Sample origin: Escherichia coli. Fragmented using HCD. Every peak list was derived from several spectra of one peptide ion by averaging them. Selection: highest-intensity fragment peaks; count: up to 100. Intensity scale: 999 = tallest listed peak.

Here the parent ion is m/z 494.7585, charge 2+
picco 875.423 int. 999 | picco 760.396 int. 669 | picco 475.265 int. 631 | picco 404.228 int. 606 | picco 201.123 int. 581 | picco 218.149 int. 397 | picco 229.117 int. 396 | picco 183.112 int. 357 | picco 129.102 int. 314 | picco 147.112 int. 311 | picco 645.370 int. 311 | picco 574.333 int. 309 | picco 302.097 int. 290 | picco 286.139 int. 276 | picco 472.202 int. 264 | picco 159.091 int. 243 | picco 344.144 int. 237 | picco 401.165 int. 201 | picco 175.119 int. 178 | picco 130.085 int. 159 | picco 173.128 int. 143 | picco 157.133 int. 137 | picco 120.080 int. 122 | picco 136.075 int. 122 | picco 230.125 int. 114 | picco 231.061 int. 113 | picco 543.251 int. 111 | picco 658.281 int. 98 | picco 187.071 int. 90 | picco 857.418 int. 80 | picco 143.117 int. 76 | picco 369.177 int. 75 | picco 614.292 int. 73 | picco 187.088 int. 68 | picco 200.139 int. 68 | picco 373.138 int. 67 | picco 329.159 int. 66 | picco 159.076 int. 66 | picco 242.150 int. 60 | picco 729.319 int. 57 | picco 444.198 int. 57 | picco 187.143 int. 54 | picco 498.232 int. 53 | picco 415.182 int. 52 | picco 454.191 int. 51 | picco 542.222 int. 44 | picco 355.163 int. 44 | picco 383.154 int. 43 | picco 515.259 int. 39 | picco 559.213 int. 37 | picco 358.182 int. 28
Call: IDDAVAWAK, near certain
Elemental formula: C45H69N11O14 | Calculated monoisotopic mass: 987.5025 Da | Share of listed intensity explained: 76% | Cleavages seen: 8 of 8 | Source protein: Transaldolase B (talB, P0A870) | Residues: 52-60 | Residues whose order the peaks leave open: none
Peak labels: y8 at 875.423; y7 at 760.396; y4 at 475.265; y3 at 404.228; a2 at 201.123; y2 at 218.149; b2 at 229.117; y1-H2O at 129.102; y1 at 147.112; y6 at 645.370; y5 at 574.333; int. DDA at 302.097; int. DAV at 286.139; immonium W at 159.091; b3 at 344.144; int. DDAV at 401.165; y1-NH3 at 130.085; b2 isotope at 230.125; int. DD at 231.061; int. DA at 187.071; y8-H2O at 857.418; y2-H2O at 200.139; int. AWA at 329.159; int. DA-CO at 159.076; int. AVA at 242.150; b4 at 415.182